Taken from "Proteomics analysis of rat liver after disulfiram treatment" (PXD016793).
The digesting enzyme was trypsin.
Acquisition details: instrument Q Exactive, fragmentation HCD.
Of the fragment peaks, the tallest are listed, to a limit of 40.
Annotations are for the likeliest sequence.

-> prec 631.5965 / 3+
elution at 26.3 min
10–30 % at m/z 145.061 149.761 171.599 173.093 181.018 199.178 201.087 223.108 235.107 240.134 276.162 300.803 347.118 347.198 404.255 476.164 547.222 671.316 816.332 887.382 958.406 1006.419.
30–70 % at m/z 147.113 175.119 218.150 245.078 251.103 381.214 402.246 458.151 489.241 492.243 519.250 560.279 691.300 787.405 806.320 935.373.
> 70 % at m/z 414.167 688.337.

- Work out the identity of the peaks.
  y(1) (175.12); y(2) (276.16); y(3) (347.20); y(5) (519.25); y(7) (691.30); y(8) (806.32); y(9) (935.37); y(10) (1006.42); b(8) (816.33); b(9) (887.38); b(10) (958.41); y(4)-NH3++ (223.11); b(2)-H2O (240.13)

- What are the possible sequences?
  EKADGGEEAAEDGDGDATR
Certainty: 99%
Further peaks fit a co-eluting peptide: SGSDEVQAGQER, 2+, precursor 631.78. Ions: b(2) (145.06); b(4) (347.12); y(4) (489.24); y(5) (560.28); y(6) (688.34); y(7) (787.41)